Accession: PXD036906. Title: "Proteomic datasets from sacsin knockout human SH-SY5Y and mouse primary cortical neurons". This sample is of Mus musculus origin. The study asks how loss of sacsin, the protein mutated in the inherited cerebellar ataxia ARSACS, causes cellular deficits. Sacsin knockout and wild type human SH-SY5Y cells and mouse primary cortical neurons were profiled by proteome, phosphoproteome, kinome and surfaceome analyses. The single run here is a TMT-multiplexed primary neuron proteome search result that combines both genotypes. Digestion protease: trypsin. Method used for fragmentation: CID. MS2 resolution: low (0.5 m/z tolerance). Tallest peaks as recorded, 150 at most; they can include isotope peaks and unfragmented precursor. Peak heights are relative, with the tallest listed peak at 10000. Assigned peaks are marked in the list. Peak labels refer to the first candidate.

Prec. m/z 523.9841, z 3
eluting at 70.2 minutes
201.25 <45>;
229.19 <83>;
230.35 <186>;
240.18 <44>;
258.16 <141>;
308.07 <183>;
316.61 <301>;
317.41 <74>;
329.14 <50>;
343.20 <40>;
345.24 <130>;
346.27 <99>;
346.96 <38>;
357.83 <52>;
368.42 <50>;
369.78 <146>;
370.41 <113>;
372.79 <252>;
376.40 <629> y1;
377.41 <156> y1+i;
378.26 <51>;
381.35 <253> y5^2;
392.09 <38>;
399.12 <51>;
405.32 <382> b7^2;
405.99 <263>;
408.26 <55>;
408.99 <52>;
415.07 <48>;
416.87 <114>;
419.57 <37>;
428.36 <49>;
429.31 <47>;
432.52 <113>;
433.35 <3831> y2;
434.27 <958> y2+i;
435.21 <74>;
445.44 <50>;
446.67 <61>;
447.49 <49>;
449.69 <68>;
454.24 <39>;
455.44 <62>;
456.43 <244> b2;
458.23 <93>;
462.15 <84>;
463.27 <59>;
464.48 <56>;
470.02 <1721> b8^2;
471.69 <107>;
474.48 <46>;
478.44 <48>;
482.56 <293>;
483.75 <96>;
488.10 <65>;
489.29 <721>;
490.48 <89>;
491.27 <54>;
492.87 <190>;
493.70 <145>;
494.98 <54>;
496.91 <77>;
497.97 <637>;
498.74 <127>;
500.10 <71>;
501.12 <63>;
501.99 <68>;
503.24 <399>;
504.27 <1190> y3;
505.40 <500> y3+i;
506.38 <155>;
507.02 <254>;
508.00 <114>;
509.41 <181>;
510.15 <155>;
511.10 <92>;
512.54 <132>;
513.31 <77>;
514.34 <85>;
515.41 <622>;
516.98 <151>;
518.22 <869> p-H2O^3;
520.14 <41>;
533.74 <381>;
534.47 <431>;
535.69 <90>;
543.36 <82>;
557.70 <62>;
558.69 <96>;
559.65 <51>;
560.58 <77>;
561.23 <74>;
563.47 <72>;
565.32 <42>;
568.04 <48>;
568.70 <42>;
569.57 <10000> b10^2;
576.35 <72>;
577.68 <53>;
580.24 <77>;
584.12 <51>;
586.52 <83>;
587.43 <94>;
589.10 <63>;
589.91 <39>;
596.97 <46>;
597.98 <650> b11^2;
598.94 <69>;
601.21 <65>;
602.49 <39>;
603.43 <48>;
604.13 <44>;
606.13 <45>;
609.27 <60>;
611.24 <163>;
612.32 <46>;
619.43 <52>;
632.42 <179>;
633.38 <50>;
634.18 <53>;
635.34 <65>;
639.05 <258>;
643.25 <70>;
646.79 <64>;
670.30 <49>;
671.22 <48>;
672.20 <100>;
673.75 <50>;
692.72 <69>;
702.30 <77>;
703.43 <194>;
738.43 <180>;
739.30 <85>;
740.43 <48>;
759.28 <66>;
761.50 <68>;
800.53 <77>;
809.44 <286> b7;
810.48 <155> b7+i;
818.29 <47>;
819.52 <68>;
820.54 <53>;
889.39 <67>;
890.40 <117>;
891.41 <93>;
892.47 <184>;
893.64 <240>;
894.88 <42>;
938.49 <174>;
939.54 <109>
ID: [TMT6plex]-ILPGGAAEQAGK[TMT6plex]
Confidence: almost certain
PTMs: a TMT 6/10/11-plex tag on the N-terminus and a TMT 6/10/11-plex tag on K12
Molecular formula: C64[13C]8H122N16[15N]2O20
Calculated monoisotopic mass: 1568.9292 Da
Explained intensity: 60%
Backbone bonds with an ion: 6 of 11
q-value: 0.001
Protein: Protein bassoon (Bsn, O88737)
Species: Mus musculus
Residues whose order the peaks leave open: I1-L2, P3-A7